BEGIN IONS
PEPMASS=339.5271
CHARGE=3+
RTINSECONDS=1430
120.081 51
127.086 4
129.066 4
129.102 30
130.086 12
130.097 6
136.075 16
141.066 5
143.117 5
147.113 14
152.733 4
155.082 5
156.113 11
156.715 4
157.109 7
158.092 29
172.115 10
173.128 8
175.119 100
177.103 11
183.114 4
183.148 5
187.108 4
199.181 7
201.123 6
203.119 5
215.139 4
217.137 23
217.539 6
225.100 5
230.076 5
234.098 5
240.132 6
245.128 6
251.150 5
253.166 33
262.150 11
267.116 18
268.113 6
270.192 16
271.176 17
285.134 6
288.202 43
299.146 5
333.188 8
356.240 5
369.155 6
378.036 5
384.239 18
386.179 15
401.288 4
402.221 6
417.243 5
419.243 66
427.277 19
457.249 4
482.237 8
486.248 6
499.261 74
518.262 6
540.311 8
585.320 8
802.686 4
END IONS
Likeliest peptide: LRNDVMLR
Conf.: secure, 99%
Chemical formula: C42H77N15O12S
Calculated monoisotopic mass: 1015.5597 Da
Precursor mass error: -0.2 ppm
Explained intensity: 51%
Backbone bonds with an ion: 6 of 7
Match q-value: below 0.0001
Species: Proteus mirabilis
Order not fixed by the main ion series: L1-R2
Peak identities: 175.119 -> y1, 499.261 -> b4, 419.243 -> y3, 288.202 -> y2, 253.166 -> b2-17, 158.092 -> y1-17, 384.239 -> b3, 271.176 -> y2-17, 270.192 -> b2, 386.179 -> int. RND, 482.237 -> b4-17, 157.109 -> y1-18, 230.076 -> int. ND, 356.240 -> a3, 127.086 -> b2-17^2+

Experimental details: The study's record names Candida albicans and Proteus mirabilis HI4320. Experimental condition: strain: HI4320; medium: KBM cell culture medium; treatment: none (unconditioned medium); time: 5 h. Digestion protease: trypsin. The instrument was Q Exactive HF.